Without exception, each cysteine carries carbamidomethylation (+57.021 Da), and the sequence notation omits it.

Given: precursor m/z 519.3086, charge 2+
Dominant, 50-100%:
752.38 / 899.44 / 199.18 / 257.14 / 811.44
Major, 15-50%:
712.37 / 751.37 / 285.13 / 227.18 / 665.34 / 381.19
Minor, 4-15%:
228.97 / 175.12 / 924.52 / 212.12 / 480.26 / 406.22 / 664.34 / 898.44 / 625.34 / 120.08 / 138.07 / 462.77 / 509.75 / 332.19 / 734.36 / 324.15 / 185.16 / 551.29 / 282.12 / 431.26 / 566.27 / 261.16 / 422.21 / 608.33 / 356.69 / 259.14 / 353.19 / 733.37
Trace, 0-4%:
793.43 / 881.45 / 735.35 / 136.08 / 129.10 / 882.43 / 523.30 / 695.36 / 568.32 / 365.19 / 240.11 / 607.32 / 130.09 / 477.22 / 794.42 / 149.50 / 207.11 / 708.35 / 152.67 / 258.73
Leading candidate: ILVSGHVANK (0.99)
Modified residues: none; Formula: C46H80N14O13; Calculated mass: 1036.6029 Da; Precursor mass error: -0.3 ppm; Cleavages seen: 8 of 9; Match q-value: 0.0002; Precursor neutral mass: 1036.603 Da; Order taken from the database: N9-K10
Peak assignments: 199.18 [a2], 811.44 [y8], 712.37 [y7], 227.18 [b2], 381.19 [VSGH internal], 924.52 [y9], 406.22 [y8++], 625.34 [y6], 462.77 [y9++], 332.19 [y3], 551.29 [y5-NH3], 282.12 [SGH internal], 431.26 [y4], 261.16 [y2], 356.69 [y7++], 793.43 [y8-H2O], 129.10 [y1-H2O], 695.36 [y7-NH3], 568.32 [y5], 130.09 [y1-NH3], 794.42 [y8-NH3]
Probably co-isolated: HFSGPAYTR, charge 2, m/z 518.25; its peaks: 175.12 [y1], 285.13 [b2], 607.32 [y5], 664.34 [y6], 751.37 [y7], 898.44 [y8]

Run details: Recorded for this sample: organism: Metallosphaera javensis; material: whole cells; treatment: none (host monoculture). Enzyme used for proteolysis: trypsin. The mass spectrometer used was Orbitrap Exploris 480, with HCD as the fragmentation method.